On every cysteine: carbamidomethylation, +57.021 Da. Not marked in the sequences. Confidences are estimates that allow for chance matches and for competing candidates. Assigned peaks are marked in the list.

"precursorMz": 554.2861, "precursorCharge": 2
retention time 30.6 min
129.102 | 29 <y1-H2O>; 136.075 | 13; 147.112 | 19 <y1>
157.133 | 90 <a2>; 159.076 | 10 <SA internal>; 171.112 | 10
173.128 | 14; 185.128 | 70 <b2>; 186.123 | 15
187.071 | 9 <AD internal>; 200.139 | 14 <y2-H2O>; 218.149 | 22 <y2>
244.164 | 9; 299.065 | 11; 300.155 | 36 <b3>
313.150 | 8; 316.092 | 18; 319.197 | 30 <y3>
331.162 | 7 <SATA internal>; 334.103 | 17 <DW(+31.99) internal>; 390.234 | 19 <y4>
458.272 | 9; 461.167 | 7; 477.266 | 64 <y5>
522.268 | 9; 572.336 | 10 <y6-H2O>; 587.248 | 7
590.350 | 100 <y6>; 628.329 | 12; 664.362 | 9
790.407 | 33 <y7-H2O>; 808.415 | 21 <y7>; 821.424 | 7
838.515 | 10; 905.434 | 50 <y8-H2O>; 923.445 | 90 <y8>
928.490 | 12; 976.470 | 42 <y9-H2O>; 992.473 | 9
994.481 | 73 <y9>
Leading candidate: IADW(+31.99)LSATAK (prob. 90%)
Elemental formula: C49H78N12O17; Monoisotopic mass: 1106.5608 Da; Precursor error: -2.8 ppm; Intensity explained: 82%; Cleavages seen: 9 of 9; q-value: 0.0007; Source protein: SusC-like TonB-dependent receptor (Fjoh_0403, A5FMY7); Location: 511-520; Measured neutral mass: 1106.558 Da; Order taken from the database: none

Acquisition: In terms of species, the sample is from Flavobacterium johnsoniae UW101. Conditions of this sample: strain: UW101; extract: SDS-PAGE gel bands, trypsin digest. Digestion enzyme: trypsin. Analysis was carried out on Orbitrap Fusion Lumos.